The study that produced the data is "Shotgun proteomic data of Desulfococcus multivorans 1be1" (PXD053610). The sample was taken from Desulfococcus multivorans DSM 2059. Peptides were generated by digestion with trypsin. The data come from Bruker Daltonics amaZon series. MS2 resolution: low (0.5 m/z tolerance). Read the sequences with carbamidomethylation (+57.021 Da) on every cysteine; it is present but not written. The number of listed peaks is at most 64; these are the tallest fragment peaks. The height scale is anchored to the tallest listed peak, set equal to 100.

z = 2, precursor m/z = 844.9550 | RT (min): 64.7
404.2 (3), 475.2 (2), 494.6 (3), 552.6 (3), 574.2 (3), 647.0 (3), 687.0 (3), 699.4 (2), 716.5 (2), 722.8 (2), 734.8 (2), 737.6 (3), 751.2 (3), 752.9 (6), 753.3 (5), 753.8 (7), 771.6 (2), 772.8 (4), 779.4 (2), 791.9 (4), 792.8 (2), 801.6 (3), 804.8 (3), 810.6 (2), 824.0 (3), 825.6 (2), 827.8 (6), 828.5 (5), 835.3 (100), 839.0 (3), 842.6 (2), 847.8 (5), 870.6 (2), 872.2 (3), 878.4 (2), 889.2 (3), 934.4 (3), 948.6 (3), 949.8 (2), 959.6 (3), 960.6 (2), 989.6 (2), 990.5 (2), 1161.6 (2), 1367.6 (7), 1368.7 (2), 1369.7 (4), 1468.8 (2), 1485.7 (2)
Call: ALHPDAELTHEASIGK (prob. 0.90)
Mods: none | Molecular formula: C73H117N21O25 | Precursor mass error: +25.1 ppm | Cleavages seen: 5 of 15 | Organism: Desulfococcus multivorans
Peaks accounted for:
404.2 3 y4
475.2 2 ?
494.6 3 ?
552.6 3 ?
574.2 3 ?
647.0 3 ?
687.0 3 ?
699.4 2 ?
716.5 2 b7-H2O
722.8 2 ?
734.8 2 ?
737.6 3 ?
751.2 3 ?
752.9 6 y14++
753.3 5 ?
753.8 7 ?
771.6 2 ?
772.8 4 ?
779.4 2 ?
791.9 4 ?
792.8 2 ?
801.6 3 ?
804.8 3 ?
810.6 2 ?
824.0 3 ?
825.6 2 ?
827.8 6 ?
828.5 5 ?
835.3 100 ?
839.0 3 ?
842.6 2 y8
847.8 5 ?
870.6 2 ?
872.2 3 ?
878.4 2 ?
889.2 3 ?
934.4 3 ?
948.6 3 b9
949.8 2 ?
959.6 3 ?
960.6 2 ?
989.6 2 ?
990.5 2 ?
1161.6 2 ?
1367.6 7 y13
1368.7 2 y13 iso1
1369.7 4 ?
1468.8 2 ?
1485.7 2 ?